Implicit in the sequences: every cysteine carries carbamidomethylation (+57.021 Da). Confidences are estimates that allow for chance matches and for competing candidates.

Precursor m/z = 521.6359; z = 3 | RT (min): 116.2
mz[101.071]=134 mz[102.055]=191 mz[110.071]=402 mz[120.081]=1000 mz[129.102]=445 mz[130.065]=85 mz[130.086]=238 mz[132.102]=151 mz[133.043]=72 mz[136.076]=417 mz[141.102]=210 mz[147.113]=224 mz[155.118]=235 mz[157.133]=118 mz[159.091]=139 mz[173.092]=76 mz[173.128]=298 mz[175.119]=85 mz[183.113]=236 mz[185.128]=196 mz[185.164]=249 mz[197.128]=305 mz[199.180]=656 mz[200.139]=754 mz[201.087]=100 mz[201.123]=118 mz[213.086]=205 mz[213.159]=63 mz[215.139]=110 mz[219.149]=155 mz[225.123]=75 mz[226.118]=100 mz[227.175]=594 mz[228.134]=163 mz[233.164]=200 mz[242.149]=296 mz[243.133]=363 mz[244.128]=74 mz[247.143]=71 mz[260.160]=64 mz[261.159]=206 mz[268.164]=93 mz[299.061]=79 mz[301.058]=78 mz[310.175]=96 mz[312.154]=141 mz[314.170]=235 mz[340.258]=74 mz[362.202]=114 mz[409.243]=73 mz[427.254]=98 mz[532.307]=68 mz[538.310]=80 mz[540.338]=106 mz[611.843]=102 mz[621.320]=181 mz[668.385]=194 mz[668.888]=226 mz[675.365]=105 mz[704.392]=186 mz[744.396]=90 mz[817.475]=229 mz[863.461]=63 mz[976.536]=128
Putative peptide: NILFVINKPDVYK
Match confidence: 99%
Modified residues: none
Cleavages seen: 9 of 12
Protein: BMA-ICD-2, isoform b (bma-icd-2, A0A0J9XPL1)
Residues: 107-119
Measured neutral mass: 1561.886 Da
Order taken from the database: N1-I2, N7-K8, P9-D10
Fragment annotation: 120.08 (imm F) | 129.10 (y1-H2O) | 130.09 (y1-NH3) | 136.08 (imm Y) | 147.11 (y1) | 200.14 (a2) | 228.13 (b2) | 310.18 (y2) | 312.15 (int(PDV)) | 409.24 (y3) | 538.31 (y9²⁺) | 611.84 (y10²⁺) | 621.32 (y5) | 668.39 (y11²⁺) | 668.89 (y11²⁺+i) | 863.46 (y7) | 976.54 (y8)

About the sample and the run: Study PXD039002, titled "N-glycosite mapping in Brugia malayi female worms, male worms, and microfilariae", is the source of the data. Organism of origin: Brugia malayi. Conditions of this sample: material: microfilariae; time: microfilariae; treatment: PNGase F deglycosylation in 18O water; extract: total tryptic peptides (no enrichment). The proteins had been digested by trypsin. Fragment spectra were generated by HCD and measured on Q Exactive.